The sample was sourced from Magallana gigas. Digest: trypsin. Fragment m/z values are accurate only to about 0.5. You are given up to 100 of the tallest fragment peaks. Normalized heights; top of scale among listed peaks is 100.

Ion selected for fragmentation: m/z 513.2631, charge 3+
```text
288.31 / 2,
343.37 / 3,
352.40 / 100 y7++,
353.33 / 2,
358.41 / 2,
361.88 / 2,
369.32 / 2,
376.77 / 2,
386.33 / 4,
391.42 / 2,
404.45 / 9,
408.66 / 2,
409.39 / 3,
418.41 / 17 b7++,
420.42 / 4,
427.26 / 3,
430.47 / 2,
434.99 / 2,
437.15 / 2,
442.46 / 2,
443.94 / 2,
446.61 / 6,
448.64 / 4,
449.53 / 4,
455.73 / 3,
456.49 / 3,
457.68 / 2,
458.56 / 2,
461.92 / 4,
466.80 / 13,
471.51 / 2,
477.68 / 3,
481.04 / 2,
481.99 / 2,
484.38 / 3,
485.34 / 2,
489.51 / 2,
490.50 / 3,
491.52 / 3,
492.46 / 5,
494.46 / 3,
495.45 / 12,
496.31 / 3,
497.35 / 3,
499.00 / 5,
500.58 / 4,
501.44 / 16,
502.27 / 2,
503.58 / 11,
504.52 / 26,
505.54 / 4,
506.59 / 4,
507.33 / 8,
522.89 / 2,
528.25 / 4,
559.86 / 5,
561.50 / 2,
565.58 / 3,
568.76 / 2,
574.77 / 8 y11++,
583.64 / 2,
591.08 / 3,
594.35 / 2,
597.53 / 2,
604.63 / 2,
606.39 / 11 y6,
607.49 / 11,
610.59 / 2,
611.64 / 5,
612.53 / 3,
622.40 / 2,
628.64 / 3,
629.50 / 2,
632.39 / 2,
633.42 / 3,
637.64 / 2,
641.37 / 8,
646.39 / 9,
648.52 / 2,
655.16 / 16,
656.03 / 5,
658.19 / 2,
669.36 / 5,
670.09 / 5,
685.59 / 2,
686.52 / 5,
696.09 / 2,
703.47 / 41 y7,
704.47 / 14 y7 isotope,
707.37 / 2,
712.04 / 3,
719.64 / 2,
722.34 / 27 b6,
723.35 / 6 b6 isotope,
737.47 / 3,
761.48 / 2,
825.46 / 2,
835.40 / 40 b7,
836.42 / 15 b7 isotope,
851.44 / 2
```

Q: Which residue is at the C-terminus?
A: The residue is lysine (K).

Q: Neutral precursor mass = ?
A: Result 1536.767 Da; calc: (m/z − 1.00728) × 3.

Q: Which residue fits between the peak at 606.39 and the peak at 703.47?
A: The interval measures 97.08 and matches proline (P), residue mass 97.05.

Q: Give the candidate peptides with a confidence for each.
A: KFDSEDLPVSTATK
Confidence: 99%
Competing matches: none close

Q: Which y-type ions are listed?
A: y6, y7 and y11.

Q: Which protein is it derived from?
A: Phosphatidylinositol 4-kinase type 2 (CGI_10009014, K1PPV5), residues 352 to 365 (shared; other genes: 3).

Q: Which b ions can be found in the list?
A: b6 and b7.